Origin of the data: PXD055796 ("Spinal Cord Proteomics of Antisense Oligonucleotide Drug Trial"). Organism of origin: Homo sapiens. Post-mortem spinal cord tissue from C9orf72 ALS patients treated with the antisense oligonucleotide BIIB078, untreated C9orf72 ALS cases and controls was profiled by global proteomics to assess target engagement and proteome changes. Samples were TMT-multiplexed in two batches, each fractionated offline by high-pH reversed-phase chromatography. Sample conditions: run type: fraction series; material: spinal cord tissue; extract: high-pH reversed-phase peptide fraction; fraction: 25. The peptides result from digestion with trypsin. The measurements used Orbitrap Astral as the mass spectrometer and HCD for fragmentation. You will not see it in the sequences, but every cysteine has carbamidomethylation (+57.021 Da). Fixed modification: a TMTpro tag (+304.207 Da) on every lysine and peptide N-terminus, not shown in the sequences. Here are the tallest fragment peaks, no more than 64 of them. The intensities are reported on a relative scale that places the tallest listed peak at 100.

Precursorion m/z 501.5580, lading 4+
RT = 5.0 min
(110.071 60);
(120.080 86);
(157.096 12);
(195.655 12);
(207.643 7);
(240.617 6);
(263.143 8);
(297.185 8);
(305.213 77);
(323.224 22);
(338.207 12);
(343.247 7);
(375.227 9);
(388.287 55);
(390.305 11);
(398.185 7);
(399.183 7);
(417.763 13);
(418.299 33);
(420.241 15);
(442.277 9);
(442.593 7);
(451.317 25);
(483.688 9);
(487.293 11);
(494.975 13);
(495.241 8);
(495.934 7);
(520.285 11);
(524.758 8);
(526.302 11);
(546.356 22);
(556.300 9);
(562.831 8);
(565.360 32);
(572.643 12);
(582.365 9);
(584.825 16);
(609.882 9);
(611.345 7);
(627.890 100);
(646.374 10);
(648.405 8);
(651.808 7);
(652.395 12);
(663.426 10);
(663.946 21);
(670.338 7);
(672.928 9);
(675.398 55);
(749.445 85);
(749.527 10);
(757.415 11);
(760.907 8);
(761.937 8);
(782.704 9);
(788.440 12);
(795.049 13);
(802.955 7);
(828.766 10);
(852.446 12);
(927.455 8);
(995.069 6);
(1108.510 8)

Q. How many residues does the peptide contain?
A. The peptide is 9 residues long.

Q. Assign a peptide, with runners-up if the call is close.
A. {"IQEFKPSNK": 0.99}

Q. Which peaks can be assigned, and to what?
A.
imm(F) 120.080
intact tag 305.213
y4++ 375.227
a1 390.305
b1 418.299
y1 451.317
b2 546.356
y2 565.360
y5-H2O++ 582.365
b5++ 627.890
y3 652.395
b3 675.398
y4 749.445

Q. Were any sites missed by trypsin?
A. No missed cleavages.